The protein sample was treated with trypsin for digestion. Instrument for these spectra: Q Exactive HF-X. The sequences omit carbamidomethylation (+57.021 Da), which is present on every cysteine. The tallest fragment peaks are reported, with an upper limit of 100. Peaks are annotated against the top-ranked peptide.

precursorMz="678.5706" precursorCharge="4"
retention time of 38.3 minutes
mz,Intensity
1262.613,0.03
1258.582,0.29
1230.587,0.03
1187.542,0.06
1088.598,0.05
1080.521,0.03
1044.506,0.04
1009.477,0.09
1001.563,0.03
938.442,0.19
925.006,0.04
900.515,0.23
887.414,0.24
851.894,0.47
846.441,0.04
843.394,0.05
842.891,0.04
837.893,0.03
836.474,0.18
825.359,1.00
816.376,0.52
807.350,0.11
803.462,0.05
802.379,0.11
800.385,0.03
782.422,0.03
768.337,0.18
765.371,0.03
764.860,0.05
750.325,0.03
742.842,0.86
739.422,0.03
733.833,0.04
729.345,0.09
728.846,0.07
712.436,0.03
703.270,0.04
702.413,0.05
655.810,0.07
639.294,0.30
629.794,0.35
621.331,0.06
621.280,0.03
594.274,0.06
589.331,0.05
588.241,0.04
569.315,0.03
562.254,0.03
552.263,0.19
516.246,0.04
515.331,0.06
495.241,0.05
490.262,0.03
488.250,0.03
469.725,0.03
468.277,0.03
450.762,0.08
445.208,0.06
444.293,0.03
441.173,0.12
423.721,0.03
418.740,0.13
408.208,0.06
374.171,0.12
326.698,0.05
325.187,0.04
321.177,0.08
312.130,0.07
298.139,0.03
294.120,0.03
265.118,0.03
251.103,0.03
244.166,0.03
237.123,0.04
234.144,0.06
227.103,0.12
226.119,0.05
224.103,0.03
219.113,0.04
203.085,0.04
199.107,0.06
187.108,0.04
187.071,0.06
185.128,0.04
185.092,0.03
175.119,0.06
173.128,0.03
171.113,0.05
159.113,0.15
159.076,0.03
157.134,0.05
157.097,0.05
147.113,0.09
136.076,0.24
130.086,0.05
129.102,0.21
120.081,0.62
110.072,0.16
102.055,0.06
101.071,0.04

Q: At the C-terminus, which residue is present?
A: Lysine, written K.

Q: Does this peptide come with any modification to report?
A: The answer is no.

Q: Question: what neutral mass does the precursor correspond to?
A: 2710.253 Da = 4 × (m/z − 1.00728).

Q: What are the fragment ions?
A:
| m/z | ion |
|---|---|
| 147.113 | y1 |
| 234.144 | y2 |
| 321.177 | y3 |
| 408.208 | y4 |
| 495.241 | y5 |
| 552.263 | y6 |
| 639.294 | y7 |
| 768.337 | y8 |
| 825.359 | y9 |
| 938.442 | y10 |
| 469.725 | y10^2 |
| 1009.477 | y11 |
| 1080.521 | y12 |
| 312.130 | b3 |
| 441.173 | b4 |
| 588.241 | b5 |
| 703.270 | b6 |
| 1187.542 | b11 |
| 594.274 | b11^2 |
| 1258.582 | b12 |
| 629.794 | b12^2 |
| 742.842 | b14^2 |
| 816.376 | b15^2 |
| 851.894 | b16^2 |
| 887.414 | b17^2 |
| 129.102 | y1-H2O |
| 130.086 | y1-NH3 |
| 621.280 | y7-H2O |
| 750.325 | y8-H2O |
| 807.350 | y9-H2O |
| 294.120 | b3-H2O |
| 733.833 | b14-H2O^2 |
| 842.891 | b16-H2O^2 |
| 1230.587 | a12 |
| 157.134 | int(LA-CO) |
| 159.076 | int(TG) |
| 171.113 | int(GL) |
| 185.128 | int(LA) |
| 187.071 | int(GE) |
| 199.107 | int(PE-CO) |
| 219.113 | int(FA) |
| 227.103 | int(PE) |
| 298.139 | int(APE) |
| 374.171 | int(PEF) |
| 445.208 | int(APEF) |
| 516.246 | int(PEFAA) |
| 102.055 | imm(E) |
| 110.072 | imm(H) |
| 120.081 | imm(F) |
| 843.394 | b16-H2O^2 13C |

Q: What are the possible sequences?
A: SSHEFDGRTGLAPEFAALGESGSSSSK
Probability: 0.99